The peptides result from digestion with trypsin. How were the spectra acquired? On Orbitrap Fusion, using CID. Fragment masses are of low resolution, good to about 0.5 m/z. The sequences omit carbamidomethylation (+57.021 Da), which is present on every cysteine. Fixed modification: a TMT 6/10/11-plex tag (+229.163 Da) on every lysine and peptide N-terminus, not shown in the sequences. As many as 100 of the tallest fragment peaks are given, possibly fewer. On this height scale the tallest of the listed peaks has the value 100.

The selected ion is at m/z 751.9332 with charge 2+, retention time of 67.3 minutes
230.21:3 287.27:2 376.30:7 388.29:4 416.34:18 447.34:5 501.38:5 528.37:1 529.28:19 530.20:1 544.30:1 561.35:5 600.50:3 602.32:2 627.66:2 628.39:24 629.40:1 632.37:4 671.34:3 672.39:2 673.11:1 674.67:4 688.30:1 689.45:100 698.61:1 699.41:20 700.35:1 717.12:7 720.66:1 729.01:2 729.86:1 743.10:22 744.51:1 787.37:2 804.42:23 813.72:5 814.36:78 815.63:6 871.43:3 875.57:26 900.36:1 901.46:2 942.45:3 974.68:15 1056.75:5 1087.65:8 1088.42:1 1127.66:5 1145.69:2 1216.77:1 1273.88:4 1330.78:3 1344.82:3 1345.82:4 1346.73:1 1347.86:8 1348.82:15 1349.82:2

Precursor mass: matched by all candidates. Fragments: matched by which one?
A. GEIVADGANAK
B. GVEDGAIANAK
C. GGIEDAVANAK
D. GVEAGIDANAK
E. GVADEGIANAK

A = GEIVADGANAK. Matched b and y ion counts: 21 for A, 10 for B, 10 for C, 10 for D and 10 for E.

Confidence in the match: very strong
Fragment matches: 376.30 is y1, 388.29 is a2, 416.34 is b2, 447.34 is y2, 501.38 is a3, 529.28 is b3, 530.20 is b3 iso1, 561.35 is y3, 600.50 is a4, 628.39 is b4, 629.40 is b4 iso1, 632.37 is y4, 689.45 is y5, 699.41 is b5, 700.35 is b5 iso1, 743.10 is precursor-H2O²⁺, 804.42 is y6, 814.36 is b6, 871.43 is b7, 875.57 is y7, 942.45 is b8, 974.68 is y8, 1056.75 is b9, 1087.65 is y9, 1127.66 is b10